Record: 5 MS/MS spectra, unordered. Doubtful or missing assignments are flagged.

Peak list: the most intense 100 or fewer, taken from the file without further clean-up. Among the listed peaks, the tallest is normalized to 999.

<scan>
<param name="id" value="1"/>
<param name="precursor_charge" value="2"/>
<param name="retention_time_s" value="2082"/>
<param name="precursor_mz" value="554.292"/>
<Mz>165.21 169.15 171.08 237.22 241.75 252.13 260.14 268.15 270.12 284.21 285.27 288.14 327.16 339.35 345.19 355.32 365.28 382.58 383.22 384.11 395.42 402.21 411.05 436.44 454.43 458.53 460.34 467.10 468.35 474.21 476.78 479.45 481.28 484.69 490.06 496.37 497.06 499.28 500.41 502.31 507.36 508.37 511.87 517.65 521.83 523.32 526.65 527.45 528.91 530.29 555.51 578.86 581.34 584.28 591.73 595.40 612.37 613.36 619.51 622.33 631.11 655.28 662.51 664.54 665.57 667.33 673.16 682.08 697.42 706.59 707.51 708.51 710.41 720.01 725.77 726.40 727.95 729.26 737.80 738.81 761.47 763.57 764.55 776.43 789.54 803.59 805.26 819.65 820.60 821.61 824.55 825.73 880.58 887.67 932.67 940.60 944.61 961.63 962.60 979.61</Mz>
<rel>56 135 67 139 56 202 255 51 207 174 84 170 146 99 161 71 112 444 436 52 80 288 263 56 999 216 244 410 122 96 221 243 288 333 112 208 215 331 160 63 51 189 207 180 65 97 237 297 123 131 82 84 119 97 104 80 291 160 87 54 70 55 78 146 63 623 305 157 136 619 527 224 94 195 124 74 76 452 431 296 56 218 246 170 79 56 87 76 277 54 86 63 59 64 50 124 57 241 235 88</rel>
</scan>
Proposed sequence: [Formyl]-GDSGGPLIVHK (confidence 90%)
Elemental formula: C48H78N14O16; Taxon: Homo sapiens; Observed mass: 1106.569 Da
Interpreted peaks:
mz,ion
284.21,y2
383.22,y3
496.37,y4
706.59,y6
763.57,y7
382.58,y7²⁺
820.60,y8
411.05,y8²⁺
454.43,y9²⁺
511.87,y10²⁺
288.14,b3
345.19,b4
402.21,b5
499.28,b6
612.37,b7
824.55,b9
961.63,b10
365.28,y3-H2O
803.59,y8-NH3
270.12,b3-H2O
327.16,b4-H2O
481.28,b6-H2O
260.14,a3
821.61,y8 M+1

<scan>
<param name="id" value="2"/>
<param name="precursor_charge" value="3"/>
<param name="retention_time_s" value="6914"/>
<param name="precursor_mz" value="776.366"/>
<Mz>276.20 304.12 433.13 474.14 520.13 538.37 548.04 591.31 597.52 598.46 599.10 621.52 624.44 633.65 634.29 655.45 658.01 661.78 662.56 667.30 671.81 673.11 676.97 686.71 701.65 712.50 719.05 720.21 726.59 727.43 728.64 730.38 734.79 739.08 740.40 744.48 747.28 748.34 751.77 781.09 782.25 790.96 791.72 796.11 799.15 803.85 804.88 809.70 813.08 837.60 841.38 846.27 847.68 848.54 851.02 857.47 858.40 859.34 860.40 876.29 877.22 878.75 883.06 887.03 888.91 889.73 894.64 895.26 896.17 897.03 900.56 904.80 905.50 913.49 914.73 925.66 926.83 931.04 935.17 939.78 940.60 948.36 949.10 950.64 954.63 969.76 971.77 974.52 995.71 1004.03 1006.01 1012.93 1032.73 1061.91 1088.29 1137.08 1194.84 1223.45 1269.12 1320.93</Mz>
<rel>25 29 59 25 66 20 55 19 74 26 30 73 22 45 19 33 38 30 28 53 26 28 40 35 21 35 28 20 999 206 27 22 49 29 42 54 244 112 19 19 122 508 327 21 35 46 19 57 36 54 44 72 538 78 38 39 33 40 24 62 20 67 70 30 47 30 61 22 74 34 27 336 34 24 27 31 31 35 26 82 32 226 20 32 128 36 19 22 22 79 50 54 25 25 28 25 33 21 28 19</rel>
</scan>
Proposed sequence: C[Pyro-carbamidomethyl]C[Carbamidomethyl]ESNLEPLFSGYIETLRR (confidence 90%)
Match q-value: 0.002; Taxon: Homo sapiens; Observed mass: 2326.076 Da
Interpreted peaks:
mz,ion
950.64,y7
726.59,y12²⁺
790.96,y13²⁺
847.68,y14²⁺
904.80,y15²⁺
948.36,y16²⁺
304.12,b2
433.13,b3
520.13,b4
747.28,b6
876.29,b7
782.25,y13-H2O²⁺ or y13-NH3²⁺
748.34,b6 M+1
877.22,b7 M+1

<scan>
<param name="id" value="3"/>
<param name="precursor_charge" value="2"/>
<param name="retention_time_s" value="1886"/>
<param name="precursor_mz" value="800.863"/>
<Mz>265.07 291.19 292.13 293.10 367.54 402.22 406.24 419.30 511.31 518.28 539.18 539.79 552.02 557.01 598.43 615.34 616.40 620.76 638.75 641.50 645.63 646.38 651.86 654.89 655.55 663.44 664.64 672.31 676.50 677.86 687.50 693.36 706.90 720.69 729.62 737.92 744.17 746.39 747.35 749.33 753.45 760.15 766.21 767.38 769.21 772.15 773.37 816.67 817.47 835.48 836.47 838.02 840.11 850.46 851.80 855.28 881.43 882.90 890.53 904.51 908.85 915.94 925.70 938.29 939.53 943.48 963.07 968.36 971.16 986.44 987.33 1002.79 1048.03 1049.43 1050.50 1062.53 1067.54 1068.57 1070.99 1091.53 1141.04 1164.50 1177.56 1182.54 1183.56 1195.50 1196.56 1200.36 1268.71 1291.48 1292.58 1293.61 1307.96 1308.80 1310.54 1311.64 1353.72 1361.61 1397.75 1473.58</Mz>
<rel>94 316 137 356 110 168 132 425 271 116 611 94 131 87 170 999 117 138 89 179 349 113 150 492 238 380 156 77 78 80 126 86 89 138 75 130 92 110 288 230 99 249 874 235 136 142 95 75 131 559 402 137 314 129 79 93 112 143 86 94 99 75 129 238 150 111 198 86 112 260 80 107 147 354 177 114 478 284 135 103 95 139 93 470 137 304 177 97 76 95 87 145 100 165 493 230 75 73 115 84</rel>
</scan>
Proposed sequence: YEIKEGDC[Trioxidation]PVQSGK (confidence 90%)
Elemental formula: C66H105N17O27S; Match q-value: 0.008; Taxon: Homo sapiens; Observed mass: 1599.711 Da
Interpreted peaks:
mz,ion
291.19,y3
419.30,y4
518.28,y5
615.34,y6
766.21,y7
881.43,y8
938.29,y9
1067.54,y10
1195.50,y11
654.89,y12²⁺
293.10,b2
406.24,b3
663.44,b5
835.48,b7
986.44,b8
1182.54,b10
1310.54,b11
1397.75,b12
402.22,y4-NH3
749.33,y7-NH3
1177.56,y11-H2O
646.38,b5-NH3
817.47,b7-H2O
968.36,b8-H2O
1164.50,b10-H2O
1293.61,b11-NH3
265.07,a2
598.43,y11²⁺ or y6-NH3
616.40,y6 M+1
664.64,b5 M+1
767.38,y7 M+1
987.33,b8 M+1
1068.57,y10 M+1
1183.56,b10 M+1
1196.56,y11 M+1
1311.64,b11 M+1

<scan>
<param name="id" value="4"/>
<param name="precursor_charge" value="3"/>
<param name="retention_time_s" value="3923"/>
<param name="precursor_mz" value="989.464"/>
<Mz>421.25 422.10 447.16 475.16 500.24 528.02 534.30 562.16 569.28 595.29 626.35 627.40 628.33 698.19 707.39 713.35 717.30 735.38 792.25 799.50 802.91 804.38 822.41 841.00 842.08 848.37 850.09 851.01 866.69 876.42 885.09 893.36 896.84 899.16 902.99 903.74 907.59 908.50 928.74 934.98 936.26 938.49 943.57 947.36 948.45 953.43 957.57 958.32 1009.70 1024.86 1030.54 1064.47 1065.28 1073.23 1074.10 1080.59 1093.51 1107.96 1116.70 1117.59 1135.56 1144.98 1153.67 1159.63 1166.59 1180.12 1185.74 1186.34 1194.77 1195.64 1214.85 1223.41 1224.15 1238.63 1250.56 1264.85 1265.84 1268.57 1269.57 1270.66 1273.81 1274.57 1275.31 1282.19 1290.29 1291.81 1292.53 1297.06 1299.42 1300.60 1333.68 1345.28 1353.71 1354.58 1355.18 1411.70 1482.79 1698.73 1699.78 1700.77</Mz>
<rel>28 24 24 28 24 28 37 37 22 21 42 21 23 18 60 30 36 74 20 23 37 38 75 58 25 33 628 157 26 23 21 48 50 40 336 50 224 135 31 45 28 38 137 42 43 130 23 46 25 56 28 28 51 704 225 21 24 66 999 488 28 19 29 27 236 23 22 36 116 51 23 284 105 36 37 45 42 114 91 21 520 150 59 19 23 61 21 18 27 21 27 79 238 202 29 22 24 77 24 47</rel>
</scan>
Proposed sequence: FLC[Carbamidomethyl]TGGVSPYADPNTC[Trioxidation]RGDSGGPLIVHK (confidence 35%)
Observed mass: 2965.370 Da
Interpreted peaks:
mz,ion
907.59,y9
850.09,y16²⁺
1073.23,y20²⁺
1116.70,y21²⁺
1194.77,y23²⁺
1223.41,y24²⁺
1273.81,y25²⁺
1353.71,y26²⁺
902.99,y26³⁺
421.25,b3
735.38,b7
822.41,b8
1153.67,b11
1268.57,b12
1030.54,b19²⁺
804.38,b8-H2O
1135.56,b11-H2O
1250.56,b12-H2O
908.50,y9 M+1
1269.57,b12 M+1

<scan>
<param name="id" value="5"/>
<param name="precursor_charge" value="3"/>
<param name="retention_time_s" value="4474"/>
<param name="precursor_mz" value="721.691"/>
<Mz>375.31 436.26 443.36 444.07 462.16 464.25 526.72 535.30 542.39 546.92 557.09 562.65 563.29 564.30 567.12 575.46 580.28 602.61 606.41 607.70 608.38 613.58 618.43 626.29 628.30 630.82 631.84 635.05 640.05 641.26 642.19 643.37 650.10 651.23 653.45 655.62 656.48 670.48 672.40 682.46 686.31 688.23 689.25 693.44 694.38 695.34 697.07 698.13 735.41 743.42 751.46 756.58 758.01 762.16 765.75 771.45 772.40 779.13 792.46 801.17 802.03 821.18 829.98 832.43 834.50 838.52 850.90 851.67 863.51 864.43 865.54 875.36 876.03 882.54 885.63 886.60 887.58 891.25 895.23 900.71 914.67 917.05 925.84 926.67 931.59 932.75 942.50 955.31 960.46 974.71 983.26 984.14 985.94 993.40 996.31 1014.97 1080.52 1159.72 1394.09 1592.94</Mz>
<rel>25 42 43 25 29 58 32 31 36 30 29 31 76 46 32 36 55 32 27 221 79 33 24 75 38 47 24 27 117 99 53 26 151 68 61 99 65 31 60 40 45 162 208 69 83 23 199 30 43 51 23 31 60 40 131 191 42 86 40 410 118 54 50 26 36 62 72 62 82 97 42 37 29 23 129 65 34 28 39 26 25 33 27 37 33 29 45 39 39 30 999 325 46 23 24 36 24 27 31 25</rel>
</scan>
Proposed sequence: VVGGC[Trioxidation]VAHPHSWPWQVSLR (confidence 90%)
Elemental formula: C97H143N29O26S; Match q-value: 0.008; Taxon: Homo sapiens; Observed mass: 2162.051 Da
Interpreted peaks:
mz,ion
375.31,y3
885.63,y7
697.07,y11²⁺
765.75,y12²⁺
801.17,y13²⁺
983.26,y17²⁺
464.25,b5
563.29,b6
771.45,b8
640.05,b12²⁺
650.10,y17-H2O³⁺ or y17-NH3³⁺
688.23,b13²⁺ or y11-H2O²⁺
772.40,b8 M+1
886.60,y7 M+1

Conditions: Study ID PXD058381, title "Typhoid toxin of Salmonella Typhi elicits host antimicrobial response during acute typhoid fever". The sample was obtained from Homo sapiens. The proteins were cleaved with trypsin. The instrument was LTQ Orbitrap Elite, and the fragmentation method was CID. Fragment tolerance: 0.5 m/z.